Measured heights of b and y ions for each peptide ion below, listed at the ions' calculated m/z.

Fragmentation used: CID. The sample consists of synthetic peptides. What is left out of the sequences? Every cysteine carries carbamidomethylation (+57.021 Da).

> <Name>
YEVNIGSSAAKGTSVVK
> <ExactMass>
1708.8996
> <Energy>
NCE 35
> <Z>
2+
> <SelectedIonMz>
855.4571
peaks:
1563.801 14 b(16)
1546.844 2 y(16)
1464.733 12 b(15)
1417.801 5 y(15)
1365.664 5 b(14)
1318.733 32 y(14)
1278.632 14 b(13)
1177.585 5 b(12)
1120.563 45 b(11)
1034.584 2 y(11)
947.552 1 y(10)
860.520 6 y(9)
789.483 16 y(8)
782.404 6 b(16)++
773.925 10 y(16)++
763.362 5 b(7)
732.870 3 b(15)++
718.446 7 y(7)
709.404 84 y(15)++
683.336 3 b(14)++
676.330 4 b(6)
659.870 55 y(14)++
619.309 1 b(5)
602.848 2 y(13)++
590.351 100 y(6)
589.296 4 b(12)++
546.306 5 y(12)++
533.329 12 y(5)
517.796 5 y(11)++
506.225 4 b(4)
432.282 20 y(4)
430.764 2 y(9)++
395.245 1 y(8)++
392.182 60 b(3)
345.250 8 y(3)
293.113 47 b(2)
246.181 3 y(2)

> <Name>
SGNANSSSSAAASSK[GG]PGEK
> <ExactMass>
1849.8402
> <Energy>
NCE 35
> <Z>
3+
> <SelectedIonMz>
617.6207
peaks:
1092.455 3 b(13)
1005.423 3 b(12)
988.506 4 y(9)
934.386 4 b(11)
917.469 9 y(8)
882.411 2 y(18)++
863.349 1 b(10)
853.901 16 y(17)++
852.875 4 b(18)++
846.432 23 y(7)
796.879 55 y(16)++
792.312 1 b(9)
788.353 7 b(17)++
761.361 100 y(15)++
759.843 4 b(16)++
759.400 11 y(6)
711.316 7 b(15)++
704.339 57 y(14)++
672.367 9 y(5)
660.823 32 y(13)++
573.791 11 y(11)++
531.216 2 b(6)
530.275 3 y(10)++
494.757 7 y(9)++
459.238 7 y(8)++
444.184 5 b(5)
430.230 52 y(4)
423.719 10 y(7)++
380.203 1 y(6)++
336.687 1 y(5)++
330.141 16 b(4)
259.104 6 b(3)

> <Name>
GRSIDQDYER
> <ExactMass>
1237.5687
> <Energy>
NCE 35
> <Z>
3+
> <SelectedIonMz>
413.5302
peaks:
772.358 5 b(7)
710.310 3 y(5)
657.331 9 b(6)
582.252 71 y(4)
532.736 6 b(9)++
529.273 32 b(5)
513.230 17 y(8)++
469.714 5 y(7)++
468.215 39 b(8)++
467.225 88 y(3)
414.246 4 b(4)
386.683 100 b(7)++
355.659 27 y(5)++
329.169 26 b(6)++
304.162 41 y(2)
301.162 6 b(3)
291.630 10 y(4)++
265.140 27 b(5)++
234.116 14 y(3)++
214.130 1 b(2)
175.119 11 y(1)

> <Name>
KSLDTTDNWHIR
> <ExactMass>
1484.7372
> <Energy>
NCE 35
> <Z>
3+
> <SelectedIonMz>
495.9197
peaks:
1042.506 2 y(8)
875.411 6 b(8)
840.411 5 y(6)
761.368 13 b(7)
725.384 6 y(5)
679.328 100 y(11)++
656.320 6 b(11)++
635.812 18 y(10)++
611.341 8 y(4)
599.778 5 b(10)++
579.270 15 y(9)++
521.757 18 y(8)++
471.233 3 y(7)++
444.245 6 b(4)
425.262 27 y(3)
420.709 21 y(6)++
381.187 2 b(7)++
363.196 23 y(5)++
306.174 3 y(4)++
288.203 8 y(2)
213.135 5 y(3)++
175.119 3 y(1)

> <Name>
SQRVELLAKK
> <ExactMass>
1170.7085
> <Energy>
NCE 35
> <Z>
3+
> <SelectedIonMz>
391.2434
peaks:
897.515 8 b(8)
826.478 6 b(7)
713.394 40 b(6)
701.456 6 y(6)
600.310 67 b(5)
572.413 50 y(5)
542.846 23 y(9)++
513.309 15 b(9)++
478.816 58 y(8)++
471.267 17 b(4)
459.329 100 y(4)
449.261 4 b(8)++
413.743 17 b(7)++
372.199 21 b(3)
357.201 44 b(6)++
351.231 6 y(6)++
346.245 100 y(3)
300.659 27 b(5)++
286.710 90 y(5)++
275.208 10 y(2)
236.137 8 b(4)++
230.168 25 y(4)++
216.098 12 b(2)
186.603 4 b(3)++
147.113 21 y(1)

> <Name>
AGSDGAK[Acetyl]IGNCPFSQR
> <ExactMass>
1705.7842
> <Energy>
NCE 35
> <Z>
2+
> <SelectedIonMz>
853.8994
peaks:
1532.680 4 b(15)
1404.621 2 b(14)
1376.674 3 y(12)
1319.652 4 y(11)
1317.589 5 b(13)
1248.615 16 y(10)
1078.510 48 y(9)
1073.468 13 b(11)
965.426 100 y(8)
913.437 7 b(10)
908.404 11 y(7)
818.381 3 y(15)++
799.394 8 b(9)
794.361 21 y(6)
789.870 13 y(14)++
746.354 6 y(13)++
742.373 23 b(8)
688.841 10 y(12)++
659.298 2 b(13)++
634.331 41 y(5)
629.289 9 b(7)
624.811 2 y(10)++
537.278 2 y(4)
483.217 3 y(8)++
459.183 2 b(6)
390.210 8 y(3)
331.125 1 b(4)
303.178 2 y(2)

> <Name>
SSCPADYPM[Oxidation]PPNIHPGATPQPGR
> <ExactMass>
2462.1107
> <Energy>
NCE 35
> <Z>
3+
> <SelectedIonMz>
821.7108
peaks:
1065.015 100 y(20)++
1025.370 6 b(9)
1016.489 5 y(19)++
980.970 18 y(18)++
923.457 40 y(17)++
880.464 6 y(9)
841.925 75 y(16)++
793.399 3 y(15)++
792.334 3 b(14)++
781.282 14 b(7)
719.881 23 y(14)++
671.355 2 y(13)++
618.219 5 b(6)
503.192 1 b(5)
335.102 3 b(3)